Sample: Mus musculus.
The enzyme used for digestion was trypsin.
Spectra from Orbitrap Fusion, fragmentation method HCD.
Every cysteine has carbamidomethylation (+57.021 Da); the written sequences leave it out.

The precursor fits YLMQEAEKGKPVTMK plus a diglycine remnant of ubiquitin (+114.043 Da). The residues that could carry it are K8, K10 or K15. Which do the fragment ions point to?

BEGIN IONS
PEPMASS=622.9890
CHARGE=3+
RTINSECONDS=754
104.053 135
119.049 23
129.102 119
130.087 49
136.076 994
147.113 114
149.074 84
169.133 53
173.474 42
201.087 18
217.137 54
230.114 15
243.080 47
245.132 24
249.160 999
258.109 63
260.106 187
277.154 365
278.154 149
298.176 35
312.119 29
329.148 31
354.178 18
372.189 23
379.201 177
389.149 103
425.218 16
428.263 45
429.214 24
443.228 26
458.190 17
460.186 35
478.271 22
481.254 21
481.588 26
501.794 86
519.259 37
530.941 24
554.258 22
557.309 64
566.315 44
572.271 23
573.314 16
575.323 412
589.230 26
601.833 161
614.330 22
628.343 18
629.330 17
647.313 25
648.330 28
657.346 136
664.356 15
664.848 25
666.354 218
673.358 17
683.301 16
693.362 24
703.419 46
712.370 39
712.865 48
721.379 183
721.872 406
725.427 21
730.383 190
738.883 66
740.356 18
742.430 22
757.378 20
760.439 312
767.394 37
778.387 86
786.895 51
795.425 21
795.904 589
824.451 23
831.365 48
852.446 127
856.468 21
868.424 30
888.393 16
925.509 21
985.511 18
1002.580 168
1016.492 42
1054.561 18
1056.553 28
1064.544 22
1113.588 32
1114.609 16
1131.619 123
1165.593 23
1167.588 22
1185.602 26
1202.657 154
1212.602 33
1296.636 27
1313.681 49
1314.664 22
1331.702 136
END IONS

K8 carries the modification: YLMQEAEK[GG]GKPVTMK. b8^2+ at 554.258, y6 at 703.419 and y7 at 760.439: consistent with K8, not with K10. The ions y3 at 379.201, y5 at 575.323 and y7 at 760.439 fit K8 and not K15.

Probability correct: 0.99
Fragment assignments:
- immonium M, 104.053
- y1-H2O, 129.102
- y1-NH3, 130.087
- immonium Y, 136.076
- y1, 147.113
- int(EA), 201.087
- int(LM-CO), 217.137
- int(QE-CO), 230.114
- int(LM), 245.132
- a2, 249.160
- int(QE), 258.109
- int(MQ), 260.106
- b2, 277.154
- y2, 278.154
- int(PVT), 298.176
- int(QEA), 329.148
- int(EK[GG]-H2O), 354.178
- int(EK[GG]), 372.189
- y3, 379.201
- int(MQE), 389.149
- int(AEK[GG]-H2O), 425.218
- int(K[GG]GK), 428.263
- int(PVTM), 429.214
- int(AEK[GG]), 443.228
- int(QEAE), 458.190
- int(MQEA), 460.186
- y4, 478.271
- y8^2+, 501.794
- y13^3+, 530.941
- b8^2+, 554.258
- y5-H2O, 557.309
- y9^2+, 566.315
- int(EAEK[GG]), 572.271
- y5, 575.323
- y10^2+, 601.833
- y11-H2O^2+, 657.346
- y11^2+, 666.354
- y6, 703.419
- y12-H2O^2+, 721.379
- y12-NH3^2+, 721.872
- y12^2+, 730.383
- y7-H2O, 742.430
- y7, 760.439
- b13-NH3^2+, 786.895
- y13^2+, 795.904
- y14^2+, 852.446
- y8, 1002.580
- y9, 1131.619
- y10, 1202.657
- y11-H2O, 1313.681
- y11-NH3, 1314.664
- y11, 1331.702